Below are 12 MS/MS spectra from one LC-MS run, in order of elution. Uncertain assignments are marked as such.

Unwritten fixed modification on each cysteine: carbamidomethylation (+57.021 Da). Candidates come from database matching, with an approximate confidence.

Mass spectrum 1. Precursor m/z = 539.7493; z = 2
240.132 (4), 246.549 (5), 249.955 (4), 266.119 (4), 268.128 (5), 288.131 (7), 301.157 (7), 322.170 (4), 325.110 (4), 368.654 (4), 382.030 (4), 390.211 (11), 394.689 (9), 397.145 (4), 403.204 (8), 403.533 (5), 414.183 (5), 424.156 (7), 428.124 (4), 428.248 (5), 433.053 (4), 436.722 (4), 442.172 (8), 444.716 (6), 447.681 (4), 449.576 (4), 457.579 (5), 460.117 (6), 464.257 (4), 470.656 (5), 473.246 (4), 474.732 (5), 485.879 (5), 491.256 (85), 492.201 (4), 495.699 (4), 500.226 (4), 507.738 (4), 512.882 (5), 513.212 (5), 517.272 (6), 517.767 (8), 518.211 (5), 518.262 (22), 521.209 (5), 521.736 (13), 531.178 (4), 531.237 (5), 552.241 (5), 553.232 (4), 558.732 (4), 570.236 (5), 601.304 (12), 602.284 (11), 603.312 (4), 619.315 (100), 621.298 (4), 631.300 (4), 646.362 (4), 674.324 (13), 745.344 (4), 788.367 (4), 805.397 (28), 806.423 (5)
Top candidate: DGTWQTQSR
Confidence: near certain
Mods: none
Formula: C44H67N15O17
Backbone bonds with an ion: 4 of 8
Protein match: GDP-mannose pyrophosphatase (CCNA_03645, A0A0H3CFI3)
Organism: Caulobacter vibrioides
Residues whose order the peaks leave open: D1-T3, Q7-R9
Matched peaks: y5-H2O^2 at 301.157, y3 at 390.211, y6-NH3^2 at 394.689, y6^2 at 403.204, b4-H2O at 442.172, y7-H2O^2 at 444.716, y4-H2O at 473.246, y4 at 491.256, precursor-NH3^2 at 531.237, b5-H2O at 570.236, y5-H2O at 601.304, y5-NH3 at 602.284, y5 at 619.315, y6-NH3 at 788.367, y6 at 805.397

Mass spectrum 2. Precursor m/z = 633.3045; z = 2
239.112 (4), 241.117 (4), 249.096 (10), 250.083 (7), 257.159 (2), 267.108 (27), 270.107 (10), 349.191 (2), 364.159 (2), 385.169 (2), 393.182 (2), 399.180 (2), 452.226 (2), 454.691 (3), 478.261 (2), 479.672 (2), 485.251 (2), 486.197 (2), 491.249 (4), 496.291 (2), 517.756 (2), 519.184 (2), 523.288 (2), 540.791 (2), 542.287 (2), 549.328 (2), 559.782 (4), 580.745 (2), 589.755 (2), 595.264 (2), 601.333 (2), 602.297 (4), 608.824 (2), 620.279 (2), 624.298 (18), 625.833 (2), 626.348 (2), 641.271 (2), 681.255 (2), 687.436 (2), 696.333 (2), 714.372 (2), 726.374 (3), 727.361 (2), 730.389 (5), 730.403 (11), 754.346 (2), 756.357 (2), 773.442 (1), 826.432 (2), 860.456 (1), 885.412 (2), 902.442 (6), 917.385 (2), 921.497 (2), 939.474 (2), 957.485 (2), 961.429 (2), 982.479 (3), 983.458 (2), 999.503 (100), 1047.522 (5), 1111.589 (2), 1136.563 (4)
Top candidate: EHPGDYAHLAR
Confidence: near certain
Mods: none
Formula: C55H80N18O17
Backbone bonds with an ion: 5 of 10
Protein match: ATP-dependent nuclease subunit B AddB (addB, A0A0H3CC48)
Organism: Caulobacter vibrioides
Residues whose order the peaks leave open: G4-D5, Y6-A7, H8-R11
Matched peaks: a2 at 239.112, b2-H2O at 249.096, b2 at 267.108, internal PGD at 270.107, b3 at 364.159, internal YAHL at 485.251, y9-H2O^2 at 491.249, y4 at 496.291, y10-H2O^2 at 559.782, precursor-H2O^2 at 624.298, internal PGDYAH at 641.271, b6-H2O at 681.255, y6 at 730.403, y8-NH3 at 885.412, y8 at 902.442, y9-NH3 at 982.479, y9 at 999.503, y10 at 1136.563

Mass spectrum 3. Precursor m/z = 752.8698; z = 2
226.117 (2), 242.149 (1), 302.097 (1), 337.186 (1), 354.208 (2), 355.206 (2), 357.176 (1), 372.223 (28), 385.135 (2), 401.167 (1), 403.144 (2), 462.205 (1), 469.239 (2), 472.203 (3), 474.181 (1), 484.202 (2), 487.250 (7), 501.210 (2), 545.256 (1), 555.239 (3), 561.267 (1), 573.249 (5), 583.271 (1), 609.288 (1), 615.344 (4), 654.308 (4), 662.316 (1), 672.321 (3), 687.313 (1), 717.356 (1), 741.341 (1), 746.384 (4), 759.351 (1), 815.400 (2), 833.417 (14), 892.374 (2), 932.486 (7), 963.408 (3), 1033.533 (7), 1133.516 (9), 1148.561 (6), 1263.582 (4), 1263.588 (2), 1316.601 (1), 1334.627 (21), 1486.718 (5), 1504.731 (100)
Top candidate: AVADDTVSMKDPQK
Confidence: near certain
Mods: none
Formula: C62H105N17O24S
Backbone bonds with an ion: 11 of 13
Protein match: Ubiquinol-cytochrome c reductase iron-sulfur subunit (CCNA_00505, A0A0H3C5K1)
Organism: Caulobacter vibrioides
Residues whose order the peaks leave open: P12-K14
Matched peaks: internal PQ at 226.117, b3 at 242.149, internal ADD at 302.097, b4 at 357.176, y3 at 372.223, internal VADD at 401.167, internal ADDT at 403.144, internal SMKD at 462.205, y4-H2O at 469.239, b5 at 472.203, y4 at 487.250, a6 at 545.256, b6-H2O at 555.239, b6 at 573.249, y5 at 615.344, b7-H2O at 654.308, b7 at 672.321, y13^2 at 717.356, b8-H2O at 741.341, y6 at 746.384, b8 at 759.351, y7-H2O at 815.400, y7 at 833.417, y8 at 932.486, y9 at 1033.533, b11 at 1133.516, y10 at 1148.561, y11 at 1263.588, y12-H2O at 1316.601, y12 at 1334.627, precursor at 1504.731

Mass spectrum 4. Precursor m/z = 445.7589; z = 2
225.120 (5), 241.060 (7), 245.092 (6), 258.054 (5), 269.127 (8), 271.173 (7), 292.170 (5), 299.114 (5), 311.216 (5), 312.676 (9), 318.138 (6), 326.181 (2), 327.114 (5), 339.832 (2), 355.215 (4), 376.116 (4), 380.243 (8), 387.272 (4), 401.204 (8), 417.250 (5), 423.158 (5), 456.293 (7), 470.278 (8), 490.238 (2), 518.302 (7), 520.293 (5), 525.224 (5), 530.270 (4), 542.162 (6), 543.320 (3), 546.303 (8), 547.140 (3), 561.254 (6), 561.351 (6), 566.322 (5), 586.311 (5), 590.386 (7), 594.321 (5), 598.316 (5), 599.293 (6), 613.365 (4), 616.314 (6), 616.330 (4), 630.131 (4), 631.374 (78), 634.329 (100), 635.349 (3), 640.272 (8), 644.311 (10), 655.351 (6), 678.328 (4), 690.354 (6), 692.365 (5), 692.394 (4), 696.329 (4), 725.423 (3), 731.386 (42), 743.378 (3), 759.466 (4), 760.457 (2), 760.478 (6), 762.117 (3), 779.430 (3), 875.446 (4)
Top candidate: MKLTIER
Confidence: very likely
Mods: none
Formula: C38H71N11O11S
Backbone bonds with an ion: 4 of 6
Protein match: Beta sliding clamp (dnaN, B8GXP6)
Organism: Caulobacter vibrioides
Residues whose order the peaks leave open: I5-R7
Matched peaks: b3-H2O at 355.215, y6^2 at 380.243, y3 at 417.250, y4 at 518.302, y5-H2O at 613.365, y5 at 631.374, y6 at 759.466

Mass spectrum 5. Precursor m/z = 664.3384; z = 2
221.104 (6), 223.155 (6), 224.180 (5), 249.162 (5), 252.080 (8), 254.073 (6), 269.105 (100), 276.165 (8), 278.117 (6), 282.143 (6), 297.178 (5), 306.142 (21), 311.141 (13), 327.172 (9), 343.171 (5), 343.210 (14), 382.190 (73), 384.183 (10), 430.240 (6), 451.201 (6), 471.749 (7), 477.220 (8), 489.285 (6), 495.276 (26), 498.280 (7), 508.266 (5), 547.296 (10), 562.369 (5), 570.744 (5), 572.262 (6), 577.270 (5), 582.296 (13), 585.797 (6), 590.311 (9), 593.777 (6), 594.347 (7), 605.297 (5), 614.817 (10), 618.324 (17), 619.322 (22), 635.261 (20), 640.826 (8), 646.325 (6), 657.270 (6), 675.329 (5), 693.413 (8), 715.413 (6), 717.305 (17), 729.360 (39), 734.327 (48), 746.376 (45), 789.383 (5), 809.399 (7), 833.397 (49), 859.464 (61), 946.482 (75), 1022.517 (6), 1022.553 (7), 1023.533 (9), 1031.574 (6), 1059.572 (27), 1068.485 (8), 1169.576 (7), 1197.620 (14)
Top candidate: MHILVVEDDTR
Confidence: near certain
Mods: none
Formula: C56H94N16O19S
Backbone bonds with an ion: 6 of 10
Protein match: Two-component response regulator protein (CCNA_01351, A0A0H3C6A7)
Organism: Caulobacter vibrioides
Residues whose order the peaks leave open: M1-H2, E7-D9, T10-R11
Matched peaks: b2 at 269.105, y2 at 276.165, b3 at 382.190, b4 at 495.276, y10-NH3^2 at 590.311, b5 at 594.347, y5 at 635.261, b6 at 693.413, y6-NH3 at 717.305, y6 at 734.327, y7 at 833.397, y8 at 946.482, y9 at 1059.572

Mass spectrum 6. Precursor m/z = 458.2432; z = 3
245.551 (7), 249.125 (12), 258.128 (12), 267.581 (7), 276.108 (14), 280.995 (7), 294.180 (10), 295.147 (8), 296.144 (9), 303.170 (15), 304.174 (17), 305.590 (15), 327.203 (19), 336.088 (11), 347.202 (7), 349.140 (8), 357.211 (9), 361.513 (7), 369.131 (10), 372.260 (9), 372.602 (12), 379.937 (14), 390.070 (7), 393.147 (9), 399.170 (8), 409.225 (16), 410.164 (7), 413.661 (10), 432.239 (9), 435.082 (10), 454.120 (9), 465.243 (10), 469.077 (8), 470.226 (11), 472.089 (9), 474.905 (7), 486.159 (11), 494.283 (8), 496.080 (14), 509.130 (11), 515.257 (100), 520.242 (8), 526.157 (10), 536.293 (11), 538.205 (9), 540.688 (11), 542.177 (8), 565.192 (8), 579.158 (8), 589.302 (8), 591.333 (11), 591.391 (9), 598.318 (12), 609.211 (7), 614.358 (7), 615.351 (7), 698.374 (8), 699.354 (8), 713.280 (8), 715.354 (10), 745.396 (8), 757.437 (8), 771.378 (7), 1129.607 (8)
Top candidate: FPGSLDKLPDGAR
Confidence: likely
Matched peaks: y5-H2O^2 at 249.125, y5^2 at 258.128, y12^3 at 409.225, y5 at 515.257, y10^2 at 536.293, b7 at 745.396

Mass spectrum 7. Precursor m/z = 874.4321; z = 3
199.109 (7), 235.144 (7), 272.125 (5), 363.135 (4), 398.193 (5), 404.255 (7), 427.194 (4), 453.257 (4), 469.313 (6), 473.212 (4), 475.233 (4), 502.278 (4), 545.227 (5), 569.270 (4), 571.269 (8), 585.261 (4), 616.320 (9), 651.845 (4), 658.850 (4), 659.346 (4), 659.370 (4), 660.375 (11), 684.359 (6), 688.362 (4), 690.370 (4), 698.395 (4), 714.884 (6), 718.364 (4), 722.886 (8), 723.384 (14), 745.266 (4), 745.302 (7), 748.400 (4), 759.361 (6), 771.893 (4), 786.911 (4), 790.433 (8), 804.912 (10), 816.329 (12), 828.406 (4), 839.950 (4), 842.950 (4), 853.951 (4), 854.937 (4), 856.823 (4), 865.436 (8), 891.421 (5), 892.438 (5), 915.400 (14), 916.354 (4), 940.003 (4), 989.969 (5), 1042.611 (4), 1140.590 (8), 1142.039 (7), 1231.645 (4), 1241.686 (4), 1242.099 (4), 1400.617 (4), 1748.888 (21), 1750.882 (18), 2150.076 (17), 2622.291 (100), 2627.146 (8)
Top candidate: AAEAEVLRPHLEGAYVVACDEHGK
Confidence: very likely
Mods: only the fixed ones
Formula: C113H177N33O37S
Backbone bonds with an ion: 11 of 23
Protein match: Ribosomal RNA large subunit methyltransferase H (rlmH, Q9A2X3)
Organism: Caulobacter vibrioides
Residues whose order the peaks leave open: A1-E3, A4-E5, P9-E12, G13-A14, Y15-V16, D20-K24
Matched peaks: b3 at 272.125, b6 at 571.269, y5 at 585.261, b12^2 at 658.850, b12^2 M+1 at 659.346, b7 at 684.359, b14^2 at 722.886, y6 at 745.302, y7 at 816.329, b16^2 at 853.951, y16^2 at 891.421, y8 at 915.400, y19 at 2150.076

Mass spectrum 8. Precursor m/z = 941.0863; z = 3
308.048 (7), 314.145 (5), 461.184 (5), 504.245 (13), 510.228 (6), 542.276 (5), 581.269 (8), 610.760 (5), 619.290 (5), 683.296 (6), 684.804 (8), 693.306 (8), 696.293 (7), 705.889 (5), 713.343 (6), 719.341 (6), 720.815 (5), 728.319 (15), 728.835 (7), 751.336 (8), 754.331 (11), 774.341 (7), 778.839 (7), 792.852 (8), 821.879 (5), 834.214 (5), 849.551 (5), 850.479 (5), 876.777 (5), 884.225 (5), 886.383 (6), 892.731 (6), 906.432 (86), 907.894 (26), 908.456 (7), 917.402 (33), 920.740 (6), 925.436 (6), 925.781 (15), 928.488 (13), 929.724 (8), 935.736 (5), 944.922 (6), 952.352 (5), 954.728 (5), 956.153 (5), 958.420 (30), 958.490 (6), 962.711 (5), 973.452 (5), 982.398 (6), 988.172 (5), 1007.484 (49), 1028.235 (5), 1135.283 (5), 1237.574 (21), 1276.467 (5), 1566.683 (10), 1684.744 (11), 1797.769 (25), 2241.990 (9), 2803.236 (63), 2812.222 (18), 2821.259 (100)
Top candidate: MWVHEAYPQNQAETETPLDADYGR
Confidence: very likely
Mods: none
Formula: C123H177N33O42S
Backbone bonds with an ion: 11 of 23
Protein match: Undecaprenyl-phosphomannose:protein mannosyltransferase (CCNA_00209, A0A0H3C413)
Organism: Caulobacter vibrioides
Residues whose order the peaks leave open: M1-E5, P8-Q11, T14-E15, P17-L18, D21-R24
Matched peaks: internal NQA at 314.145, y9^2 at 504.245, y4 at 510.228, y5 at 581.269, y11^2 at 619.290, b5 at 683.296, y6 at 696.293, y13^2 at 719.341, b12^2 at 728.319, b6 at 754.331, b13^2 at 792.852, y8 at 906.432, b15^2 at 907.894, b7 at 917.402, b16^2 at 958.420, y9 at 1007.484, y11 at 1237.574, b13-H2O at 1566.683, b15-NH3 at 1797.769, precursor at 2821.259

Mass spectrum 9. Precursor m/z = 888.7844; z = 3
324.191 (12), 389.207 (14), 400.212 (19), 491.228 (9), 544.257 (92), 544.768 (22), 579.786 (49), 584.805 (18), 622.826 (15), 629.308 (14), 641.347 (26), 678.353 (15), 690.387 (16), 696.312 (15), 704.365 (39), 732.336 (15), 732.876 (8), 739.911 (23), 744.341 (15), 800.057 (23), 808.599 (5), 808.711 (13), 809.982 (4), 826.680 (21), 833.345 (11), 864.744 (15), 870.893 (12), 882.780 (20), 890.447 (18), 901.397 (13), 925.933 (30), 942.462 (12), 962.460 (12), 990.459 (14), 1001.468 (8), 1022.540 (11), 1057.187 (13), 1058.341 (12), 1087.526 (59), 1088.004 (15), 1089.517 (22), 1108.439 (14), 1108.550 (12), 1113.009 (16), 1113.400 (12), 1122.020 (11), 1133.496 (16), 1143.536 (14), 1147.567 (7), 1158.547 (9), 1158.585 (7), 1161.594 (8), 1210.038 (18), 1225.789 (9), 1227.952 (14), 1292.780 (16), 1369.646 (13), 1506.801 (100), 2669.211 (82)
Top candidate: ISASYRDPYLIQVAPSATNNNDVR
Confidence: very likely
Mods: none
Formula: C115H182N34O39
Backbone bonds with an ion: 7 of 23
Protein match: TonB-dependent receptor (CCNA_00451, A0A0H3C3S0)
Organism: Caulobacter vibrioides
Residues whose order the peaks leave open: I1-R6, D7-P8, Y9-Q12, S16-N21, D22-R24
Matched peaks: y3 at 389.207, y10^2 at 544.257, y11^2 at 579.786, y12^2 at 629.308, b6 at 678.353, b12^2 at 704.365, precursor-H2O^3 at 882.780, b8 at 890.447, y9 at 990.459, y10 at 1087.526, y11 at 1158.547, b13 at 1506.801

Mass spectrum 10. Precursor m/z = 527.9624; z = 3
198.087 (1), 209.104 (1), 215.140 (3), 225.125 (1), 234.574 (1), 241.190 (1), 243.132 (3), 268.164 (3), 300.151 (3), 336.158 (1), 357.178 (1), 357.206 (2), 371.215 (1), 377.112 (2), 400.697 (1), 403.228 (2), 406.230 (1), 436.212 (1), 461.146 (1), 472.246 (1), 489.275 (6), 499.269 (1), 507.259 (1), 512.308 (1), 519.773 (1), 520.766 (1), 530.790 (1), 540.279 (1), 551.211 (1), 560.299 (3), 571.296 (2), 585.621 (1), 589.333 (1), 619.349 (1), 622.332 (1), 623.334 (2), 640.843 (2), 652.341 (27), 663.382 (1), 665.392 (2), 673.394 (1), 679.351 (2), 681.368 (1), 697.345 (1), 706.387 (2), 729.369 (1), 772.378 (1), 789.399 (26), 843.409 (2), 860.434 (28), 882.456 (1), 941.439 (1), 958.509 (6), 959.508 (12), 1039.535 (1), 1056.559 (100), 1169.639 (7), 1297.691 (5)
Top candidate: GLIEIPVAHYQSVR
Confidence: near certain
Mods: none
Formula: C72H116N20O20
Backbone bonds with an ion: 8 of 13
Protein match: FkbM methyltransferase family protein (CCNA_01165, A0A0H3C7G3)
Organism: Caulobacter vibrioides
Residues whose order the peaks leave open: G1-L2, I3-E4, Q11-R14
Matched peaks: internal AH at 209.104, internal IE-CO at 215.140, internal IE-H2O at 225.125, internal IE at 243.132, internal PVA at 268.164, y4-NH3 at 472.246, y4 at 489.275, y9-H2O^2 at 519.773, y11-H2O^2 at 640.843, y5 at 652.341, y12^2 at 706.387, y6-NH3 at 772.378, y6 at 789.399, y7-NH3 at 843.409, y7 at 860.434, y8 at 959.508, y9-NH3 at 1039.535, y9 at 1056.559, y10 at 1169.639

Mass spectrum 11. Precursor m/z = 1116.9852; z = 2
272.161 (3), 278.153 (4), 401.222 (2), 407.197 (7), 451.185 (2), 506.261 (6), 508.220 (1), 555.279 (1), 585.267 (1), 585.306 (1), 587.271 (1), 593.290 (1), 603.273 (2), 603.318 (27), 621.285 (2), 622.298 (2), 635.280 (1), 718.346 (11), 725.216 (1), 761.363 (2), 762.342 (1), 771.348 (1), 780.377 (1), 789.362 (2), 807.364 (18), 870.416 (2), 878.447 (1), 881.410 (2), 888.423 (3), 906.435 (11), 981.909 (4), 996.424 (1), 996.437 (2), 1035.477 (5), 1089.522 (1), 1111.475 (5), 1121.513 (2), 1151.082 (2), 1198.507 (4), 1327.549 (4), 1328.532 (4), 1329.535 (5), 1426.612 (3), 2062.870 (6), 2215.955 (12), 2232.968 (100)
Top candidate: GLTFSDWVESDDYDPVEMK
Confidence: near certain
Mods: none
Formula: C99H141N21O36S
Backbone bonds with an ion: 14 of 18
Protein match: Protein tyrosine phosphatase CtpA (ctpA, A0A0H3C5L5)
Organism: Caulobacter vibrioides
Residues whose order the peaks leave open: G1-L2, F4-S5, P15-V16, M18-K19
Matched peaks: b3 at 272.161, y2 at 278.153, b4-H2O at 401.222, y3 at 407.197, internal TFSD at 451.185, b5 at 506.261, y5-H2O at 585.306, a6 at 593.290, b6-H2O at 603.273, y5 at 603.318, b6 at 621.285, y6 at 718.346, b7-H2O at 789.362, b7 at 807.364, a8 at 878.447, y7 at 881.410, b8-H2O at 888.423, b8 at 906.435, y8 at 996.437, b9 at 1035.477, y9 at 1111.475, y10 at 1198.507, y11 at 1327.549, y12 at 1426.612, y17 at 2062.870, precursor at 2232.968

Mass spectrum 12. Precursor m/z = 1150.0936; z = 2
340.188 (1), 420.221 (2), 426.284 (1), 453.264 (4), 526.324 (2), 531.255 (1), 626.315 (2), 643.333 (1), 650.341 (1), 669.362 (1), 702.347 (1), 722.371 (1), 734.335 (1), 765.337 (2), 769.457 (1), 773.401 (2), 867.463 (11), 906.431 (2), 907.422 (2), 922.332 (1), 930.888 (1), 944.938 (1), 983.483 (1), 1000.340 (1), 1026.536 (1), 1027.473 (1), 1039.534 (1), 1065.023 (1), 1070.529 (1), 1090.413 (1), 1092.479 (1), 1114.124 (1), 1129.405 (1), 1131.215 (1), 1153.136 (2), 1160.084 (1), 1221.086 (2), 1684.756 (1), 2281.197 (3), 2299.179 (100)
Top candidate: LPELTNAQPSLLSLGDTEWSK
Confidence: very likely
Mods: none
Formula: C102H163N25O35
Backbone bonds with an ion: 5 of 20
Protein match: DNA replication inhibitor toxin SocB (socB, A0A0H3CC30)
Organism: Caulobacter vibrioides
Residues whose order the peaks leave open: L1-E3, T5-Q8, P9-G15, D16-E18, W19-K21
Matched peaks: b3 at 340.188, y3 at 420.221, b4 at 453.264, y4-H2O at 531.255, b6-H2O at 650.341, b7-NH3 at 722.371, y6 at 765.337, b8 at 867.463, precursor at 2299.179

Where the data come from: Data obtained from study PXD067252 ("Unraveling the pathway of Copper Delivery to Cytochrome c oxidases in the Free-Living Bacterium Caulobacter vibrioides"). The biological material was derived from Caulobacter vibrioides NA1000. Experimental condition: strain: NA1000; material: whole cells. The protein sample was treated with trypsin for digestion. Instrument for these spectra: timsTOF Pro.